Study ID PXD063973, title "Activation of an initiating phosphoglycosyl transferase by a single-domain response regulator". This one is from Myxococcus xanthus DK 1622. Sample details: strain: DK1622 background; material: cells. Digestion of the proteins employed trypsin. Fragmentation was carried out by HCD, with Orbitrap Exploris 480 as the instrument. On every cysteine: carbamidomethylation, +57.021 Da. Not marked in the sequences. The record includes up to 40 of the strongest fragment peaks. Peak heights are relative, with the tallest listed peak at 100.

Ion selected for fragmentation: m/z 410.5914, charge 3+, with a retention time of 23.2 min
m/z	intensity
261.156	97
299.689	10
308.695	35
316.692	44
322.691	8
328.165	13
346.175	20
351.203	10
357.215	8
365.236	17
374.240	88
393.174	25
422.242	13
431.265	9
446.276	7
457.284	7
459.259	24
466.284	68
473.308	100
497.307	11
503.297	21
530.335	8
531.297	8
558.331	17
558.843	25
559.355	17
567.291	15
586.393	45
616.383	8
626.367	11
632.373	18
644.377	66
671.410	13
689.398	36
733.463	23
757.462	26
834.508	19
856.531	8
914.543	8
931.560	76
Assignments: 261.156 (y2 +NK); 374.240 (y3 +I); 473.308 (y4 +V); 586.393 (y5 +L); 733.463 (y6 +F); 834.508 (y7 +T); 931.560 (y8 +P); 466.284 (y8(2+)); 530.335 (y9(2+) +K); 558.843 (y10(2+) +G); 497.307 (b5); 644.377 (b6 +F); 322.691 (b6(2+)); 757.462 (b7 +L); 856.531 (b8 +V); 357.215 (y3-17); 914.543 (y8-17); 457.284 (y8-18(2+)); 626.367 (b6-18); 616.383 (a6); 328.165 (internal PTF-18); 346.175 (internal PTF); 459.259 (internal PTFL); 558.331 (internal PTFLV); 671.410 (internal PTFLVI)
Peptide: IGKPTFLVINK (confidence 99%)
PTMs: none | Molecular formula: C59H100N14O14 | Bonds covered: 9 of 10 | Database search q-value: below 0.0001 | Source protein: GTPase Era (era, Q1D5X6) | Residues the ladder does not order: N10-K11
Likely co-fragmented peptide: MGPLAFGK (2+, m/z 410.72): 351.203 (y3); 422.242 (y4); 632.373 (y6); 689.398 (y7)